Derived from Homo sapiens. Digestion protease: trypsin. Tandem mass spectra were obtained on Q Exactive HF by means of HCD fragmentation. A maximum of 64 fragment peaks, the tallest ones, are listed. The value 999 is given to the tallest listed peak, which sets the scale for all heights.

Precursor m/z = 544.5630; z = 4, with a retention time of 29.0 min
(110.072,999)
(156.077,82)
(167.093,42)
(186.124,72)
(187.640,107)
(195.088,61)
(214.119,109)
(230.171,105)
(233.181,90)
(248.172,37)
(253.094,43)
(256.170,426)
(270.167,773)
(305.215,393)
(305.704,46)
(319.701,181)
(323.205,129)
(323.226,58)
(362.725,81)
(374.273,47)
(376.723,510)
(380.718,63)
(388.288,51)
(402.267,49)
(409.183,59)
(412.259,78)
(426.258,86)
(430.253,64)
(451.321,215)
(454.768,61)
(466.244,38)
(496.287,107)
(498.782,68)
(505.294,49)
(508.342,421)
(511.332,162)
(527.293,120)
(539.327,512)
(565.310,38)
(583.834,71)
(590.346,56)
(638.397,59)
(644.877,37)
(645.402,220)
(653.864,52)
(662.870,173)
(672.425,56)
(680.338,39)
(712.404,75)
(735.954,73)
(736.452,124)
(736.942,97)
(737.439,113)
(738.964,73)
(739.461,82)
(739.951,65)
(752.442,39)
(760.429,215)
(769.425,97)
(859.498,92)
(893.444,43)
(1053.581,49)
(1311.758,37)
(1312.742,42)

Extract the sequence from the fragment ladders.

Precursor (4+) at m/z 544.5630: neutral mass 2174.223 Da.

The y ladder begins at 19.018 (water plus a proton) and is read from the C-terminus:
y1 451.321: +432.303 = K(+304.21)
y2 508.342: +57.021 = G
y3 645.402: +137.060 = H
y4 760.429: +115.027 = D
y5 859.498: +99.069 = V
y7 1053.581: +194.083 = a gap that may be G + H (this step gives no order)
Gap between the last y ion and the whole peptide (MH+): 1121.65 = a gap that this step does not resolve

With a proton (1.007) as the starting point, the b ladder from the N-terminus reads:
b1 402.267: +401.260 = P with the terminal +304.21
b2 539.327: +137.060 = H
b3 638.397: +99.070 = V
b4 752.442: +114.045 = N

The complement of y 1053.581 lies 370.21 from b 752.442: a gap that this step does not resolve

Sequence with mass gaps: (+304.21)-PHVN{370.21}{194.083}VDHGK(+304.21).

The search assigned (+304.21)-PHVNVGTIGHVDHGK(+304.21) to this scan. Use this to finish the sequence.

370.21 = VGTI (calculated 370.222)
194.083 = GH (calculated 194.080)
Whole peptide: calculated 2174.221 Da, measured 2174.223.

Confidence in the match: 99%
Ions assigned: 451.32 y1; 508.34 y2; 645.40 y3; 323.21 y3^2; 760.43 y4; 380.72 y4^2; 859.50 y5; 430.25 y5^2; 498.78 y6^2; 1053.58 y7; 527.29 y7^2; 583.83 y8^2; 662.87 y10^2; 712.40 y11^2; 769.43 y12^2; 402.27 b1; 539.33 b2; 270.17 b2^2; 638.40 b3; 319.70 b3^2; 752.44 b4; 376.72 b4^2; 426.26 b5^2; 454.77 b6^2; 505.29 b7^2; 590.35 b9^2; 653.86 y10-H2O^2; 496.29 b7-H2O^2; 374.27 a1; 511.33 a2; 167.09 int(GH-CO); 186.12 int(VN-CO); 195.09 int(GH); 214.12 int(VN); 253.09 int(DH); 409.18 int(GHVD); 110.07 H immonium; 305.22 intact tag